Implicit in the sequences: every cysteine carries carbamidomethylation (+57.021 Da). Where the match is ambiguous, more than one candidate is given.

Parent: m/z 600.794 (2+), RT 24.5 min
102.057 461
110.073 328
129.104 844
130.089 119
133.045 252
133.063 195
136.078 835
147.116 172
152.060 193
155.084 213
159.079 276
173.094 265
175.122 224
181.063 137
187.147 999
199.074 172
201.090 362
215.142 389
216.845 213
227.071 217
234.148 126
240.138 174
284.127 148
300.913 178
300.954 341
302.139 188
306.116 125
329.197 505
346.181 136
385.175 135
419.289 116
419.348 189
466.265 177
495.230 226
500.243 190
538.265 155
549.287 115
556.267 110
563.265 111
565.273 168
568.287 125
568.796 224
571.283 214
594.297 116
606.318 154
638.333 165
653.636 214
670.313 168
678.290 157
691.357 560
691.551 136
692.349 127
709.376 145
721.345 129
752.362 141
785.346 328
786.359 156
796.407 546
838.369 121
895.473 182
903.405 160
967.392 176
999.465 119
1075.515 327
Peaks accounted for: 175.122 y(1) +R, 638.333 y(5), 709.376 y(6) +A, 796.407 y(7) +S, 895.473 y(8) +V, 565.273 y(10)++ +SM[Oxidation], 159.079 b(2) +AS, 306.116 b(3) +M[Oxidation], 563.265 b(6) +VSA, 691.357 y(6)-H2O, 692.349 y(6)-NH3, 346.181 y(6)-H2O++, 556.267 y(10)-H2O++, 568.796 p-CH4SO++, 136.078 imm Y
Plausible peptides:
  ASM[Oxidation]VSAGDYKR, probability 0.99
Modified residues: oxidation on M3
Cleavages seen: 7 of 10
Residues the ladder does not order: G7-K10

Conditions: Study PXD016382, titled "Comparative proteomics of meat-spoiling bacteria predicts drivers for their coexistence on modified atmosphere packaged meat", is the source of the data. Experimental condition: material: bacterial cells; medium: meat simulation medium; time: exponential growth phase. enzyme=trypsin. The mass spectrometer used was Q Exactive HF-X, with HCD as the fragmentation method.